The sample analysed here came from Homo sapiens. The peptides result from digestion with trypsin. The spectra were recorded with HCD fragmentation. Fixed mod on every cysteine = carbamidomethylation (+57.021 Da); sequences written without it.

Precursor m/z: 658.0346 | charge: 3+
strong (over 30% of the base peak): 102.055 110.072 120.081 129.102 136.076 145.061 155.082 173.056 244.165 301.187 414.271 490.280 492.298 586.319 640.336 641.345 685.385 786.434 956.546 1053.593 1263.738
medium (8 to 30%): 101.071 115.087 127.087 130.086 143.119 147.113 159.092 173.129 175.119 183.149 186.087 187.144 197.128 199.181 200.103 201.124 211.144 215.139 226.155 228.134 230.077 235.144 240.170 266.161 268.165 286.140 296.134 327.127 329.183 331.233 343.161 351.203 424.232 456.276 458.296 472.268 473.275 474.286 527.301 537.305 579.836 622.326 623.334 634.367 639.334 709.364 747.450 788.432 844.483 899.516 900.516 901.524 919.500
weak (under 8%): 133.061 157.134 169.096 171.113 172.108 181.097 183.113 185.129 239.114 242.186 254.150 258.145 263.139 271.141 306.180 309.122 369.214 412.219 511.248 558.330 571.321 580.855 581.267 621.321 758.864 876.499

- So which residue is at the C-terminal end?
  That is lysine (K).

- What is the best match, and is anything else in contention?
  [+43.0058]-EIGTHKPLPGITVGDIGPK (confidence 99%)

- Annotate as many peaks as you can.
  102.055 = immonium E, 110.072 = immonium H, 129.102 = y(1)-H2O, 130.086 = y(1)-NH3, 145.061 = a(1), 147.113 = y(1), 173.056 = b(1), 226.155 = y(2)-H2O, 244.165 = y(2), 258.145 = a(2), 268.165 = internal-LPG, 286.140 = b(2), 296.134 = internal-GTH, 301.187 = y(3), 343.161 = b(3), 369.214 = internal-PGIT, 414.271 = y(4), 424.232 = internal-GTHK, 527.301 = y(11)++, 581.267 = b(5), 586.319 = y(6), 685.385 = y(7), 709.364 = b(6), 786.434 = y(8), 899.516 = y(9), 900.516 = y(18)++, 919.500 = b(8), 956.546 = y(10), 1053.593 = y(11), 1263.738 = y(13)

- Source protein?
  Peroxisomal acyl-coenzyme A oxidase 1 (ACOX1, Q15067), residues 211 to 229.

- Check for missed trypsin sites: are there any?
  Count: 0.

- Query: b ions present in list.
  b1, b2, b3, b5, b6 and b8.